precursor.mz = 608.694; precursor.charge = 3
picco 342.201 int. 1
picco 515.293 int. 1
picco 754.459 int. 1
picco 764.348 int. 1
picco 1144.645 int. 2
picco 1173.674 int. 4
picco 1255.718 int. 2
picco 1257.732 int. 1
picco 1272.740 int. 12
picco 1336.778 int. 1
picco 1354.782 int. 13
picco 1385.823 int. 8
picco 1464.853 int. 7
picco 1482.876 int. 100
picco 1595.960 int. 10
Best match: DIIPLVLEFLRPDRK
ID confidence: 90%
Also possible: -
Formula: C85H142N22O22
Calculated monoisotopic mass: 1823.0669 Da
Bond coverage: 6 of 14
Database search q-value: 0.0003
Protein's organism: Mus musculus
Precursor neutral mass: 1823.060 Da
Order not fixed by the main ion series: D1-I2, L7-R11, P12-K15
Assigned peaks: 515.29 = y4+, 1173.67 = y9+, 1272.74 = y10+ +V, 1385.82 = y11+ +L, 1482.88 = y12+ +P, 1595.96 = y13+ +I, 342.20 = b3+ +DII, 1255.72 = y10-NH3+, 1464.85 = y12-H2O+

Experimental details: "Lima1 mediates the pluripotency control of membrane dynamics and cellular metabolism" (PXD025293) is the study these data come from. The specimen is from Mus musculus. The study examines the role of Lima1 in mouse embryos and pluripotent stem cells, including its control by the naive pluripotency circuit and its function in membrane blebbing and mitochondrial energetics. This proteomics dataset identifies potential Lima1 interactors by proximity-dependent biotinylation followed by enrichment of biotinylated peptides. Conditions of this sample: treatment: proximity-dependent biotinylation of Lima1 interactors; extract: anti-biotin antibody enrichment of biotinylated peptides. The protease here was trypsin. Instrument: timsTOF Pro. Note that fragments of known charge are reported as if singly charged.